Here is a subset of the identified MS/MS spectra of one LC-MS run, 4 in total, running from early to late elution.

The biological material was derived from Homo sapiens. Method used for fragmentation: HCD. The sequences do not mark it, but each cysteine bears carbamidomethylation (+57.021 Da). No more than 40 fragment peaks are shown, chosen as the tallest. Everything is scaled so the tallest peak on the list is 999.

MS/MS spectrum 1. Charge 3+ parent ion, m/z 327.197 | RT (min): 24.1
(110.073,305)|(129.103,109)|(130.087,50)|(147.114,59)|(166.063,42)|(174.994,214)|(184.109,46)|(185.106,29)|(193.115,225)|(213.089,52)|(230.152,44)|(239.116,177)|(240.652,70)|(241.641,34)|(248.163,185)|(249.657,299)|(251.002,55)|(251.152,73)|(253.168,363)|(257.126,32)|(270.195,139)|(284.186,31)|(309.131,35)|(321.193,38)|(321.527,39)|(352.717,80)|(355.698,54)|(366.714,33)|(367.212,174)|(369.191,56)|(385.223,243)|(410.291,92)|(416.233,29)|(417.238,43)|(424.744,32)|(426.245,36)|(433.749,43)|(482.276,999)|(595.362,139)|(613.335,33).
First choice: LRPDIHTK
ID confidence: 90%
Competing matches: LRPDLHTK 10%
The sequence fits with Ile and with Leu.
Bond coverage: 7 of 7
Interpreted peaks, taking the likeliest candidate: {"482.276": "b4", "253.168": "b2-NH3", "110.073": "imm. H", "249.657": "y4^2+", "385.223": "y3", "193.115": "y3^2+", "248.163": "y2", "239.116": "int. HT", "367.212": "y3-H2O", "270.195": "b2", "595.362": "b5", "129.103": "y1-H2O", "251.152": "int. IH", "240.652": "y4-H2O^2+", "147.114": "y1", "369.191": "int. RPD", "355.698": "y6^2+", "213.089": "int. PD", "130.087": "y1-NH3", "184.109": "y3-H2O^2+", "230.152": "y2-H2O", "417.238": "b7^2+", "433.749": "y7^2+", "321.527": "precursor-H2O^3+ isotope", "321.193": "precursor-H2O^3+", "241.641": "b4^2+", "613.335": "y5", "366.714": "b6^2+", "424.744": "y7-H2O^2+"}

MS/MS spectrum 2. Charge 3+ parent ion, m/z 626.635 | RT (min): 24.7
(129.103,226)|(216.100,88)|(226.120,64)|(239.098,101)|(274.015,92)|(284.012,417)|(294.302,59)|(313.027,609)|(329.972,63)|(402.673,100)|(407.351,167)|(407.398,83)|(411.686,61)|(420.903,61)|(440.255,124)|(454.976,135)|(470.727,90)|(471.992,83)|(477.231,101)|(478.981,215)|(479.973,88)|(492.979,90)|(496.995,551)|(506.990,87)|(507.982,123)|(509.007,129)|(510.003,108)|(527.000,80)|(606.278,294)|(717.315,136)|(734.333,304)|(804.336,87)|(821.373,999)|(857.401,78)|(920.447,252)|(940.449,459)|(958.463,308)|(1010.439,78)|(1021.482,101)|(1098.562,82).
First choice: KDPVSQDSTVSQEENSK
ID confidence: 90%
Bond coverage: 7 of 16; Protein: Zinc finger protein 483 (ZNF483, Q8TF39); Position in protein: 137-153
Interpreted peaks: {"821.373": "y7", "940.449": "b9-H2O", "958.463": "b9", "734.333": "y6", "606.278": "y5", "920.447": "y8", "129.103": "y1-H2O", "717.315": "y6-NH3", "440.255": "b4", "477.231": "y4", "1021.482": "y9", "402.673": "y7-NH3^2+", "470.727": "b9-H2O^2+", "216.100": "int. SQ", "804.336": "y7-NH3", "857.401": "b8", "226.120": "b2-H2O"}

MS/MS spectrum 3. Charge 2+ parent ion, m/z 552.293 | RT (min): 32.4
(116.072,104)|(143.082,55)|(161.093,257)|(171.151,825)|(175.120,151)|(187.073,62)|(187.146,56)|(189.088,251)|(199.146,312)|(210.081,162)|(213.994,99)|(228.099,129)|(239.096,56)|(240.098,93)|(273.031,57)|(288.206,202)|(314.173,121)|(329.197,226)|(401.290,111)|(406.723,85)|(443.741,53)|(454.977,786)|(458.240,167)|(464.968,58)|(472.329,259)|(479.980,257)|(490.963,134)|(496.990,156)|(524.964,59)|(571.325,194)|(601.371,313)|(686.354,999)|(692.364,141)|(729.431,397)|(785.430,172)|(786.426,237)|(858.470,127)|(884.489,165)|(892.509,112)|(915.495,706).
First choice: TSGEQEAILR
ID confidence: 99%
Bond coverage: 8 of 9; Protein: Zinc finger protein 483 (ZNF483, Q8TF39); Position in protein: 33-42
Interpreted peaks: {"915.495": "y8", "729.431": "y6", "601.371": "y5", "472.329": "y4", "161.093": "a2", "189.088": "b2", "288.206": "y2", "175.120": "y1", "228.099": "b3-H2O", "858.470": "y7", "314.173": "int. EAI", "401.290": "y3"}

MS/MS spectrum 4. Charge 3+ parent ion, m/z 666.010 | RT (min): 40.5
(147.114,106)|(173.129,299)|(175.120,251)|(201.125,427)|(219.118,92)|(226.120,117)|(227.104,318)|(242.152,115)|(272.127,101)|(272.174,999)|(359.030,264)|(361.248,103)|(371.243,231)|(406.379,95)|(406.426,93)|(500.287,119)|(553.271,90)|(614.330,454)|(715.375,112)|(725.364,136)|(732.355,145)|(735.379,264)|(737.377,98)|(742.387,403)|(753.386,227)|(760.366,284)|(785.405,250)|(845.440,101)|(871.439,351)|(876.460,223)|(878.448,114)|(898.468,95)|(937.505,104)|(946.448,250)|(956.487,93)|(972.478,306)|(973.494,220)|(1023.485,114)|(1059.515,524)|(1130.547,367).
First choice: ISPEPQTLASTEQNEVPR
ID confidence: 99%
Bond coverage: 13 of 17; Protein: Zinc finger protein 483 (ZNF483, Q8TF39); Position in protein: 13-30
Interpreted peaks: {"272.174": "y2", "1059.515": "y9", "614.330": "y5", "201.125": "b2", "742.387": "y6", "1130.547": "y10", "871.439": "y7", "227.104": "int. PE", "972.478": "y8", "173.129": "a2", "735.379": "b7-H2O", "175.120": "y1", "785.405": "y14^2+", "371.243": "y3", "753.386": "b7", "725.364": "y6-NH3", "500.287": "y4", "226.120": "int. PQ", "937.505": "b9"}